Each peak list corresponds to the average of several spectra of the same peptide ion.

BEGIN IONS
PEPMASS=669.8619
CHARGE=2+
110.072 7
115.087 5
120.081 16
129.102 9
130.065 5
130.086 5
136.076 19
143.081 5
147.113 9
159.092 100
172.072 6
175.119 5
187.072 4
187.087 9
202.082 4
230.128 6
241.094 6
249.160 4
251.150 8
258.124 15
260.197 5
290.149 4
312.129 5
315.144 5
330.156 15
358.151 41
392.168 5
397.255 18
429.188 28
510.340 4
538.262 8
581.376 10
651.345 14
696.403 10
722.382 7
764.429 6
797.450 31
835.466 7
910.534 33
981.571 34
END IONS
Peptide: [Carbamyl]-GAWALTDALHIK
Confidence: 99%
Mods: carbamylation on the N-terminus | Molecular formula: C61H95N17O17 | Share of listed intensity explained: 74% | Backbone bonds with an ion: 10 of 11 | From protein: Lactaldehyde reductase (fucO, P0A9S1) | Residues whose order the peaks leave open: G1-A2
Fragment ions:
- 110.072: immonium H
- 129.102: y1-18
- 130.086: y1-17
- 147.113: y1
- 159.092: immonium W
- 172.072: b2
- 187.072: int DA
- 230.128: int AW-28
- 251.150: int LH
- 258.124: int AW
- 260.197: y2
- 330.156: a3
- 358.151: b3
- 397.255: y3
- 429.188: b4
- 510.340: y4
- 581.376: y5
- 696.403: y6
- 797.450: y7
- 910.534: y8
- 981.571: y9

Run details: The sample was obtained from Escherichia coli. Fragmentation type: HCD.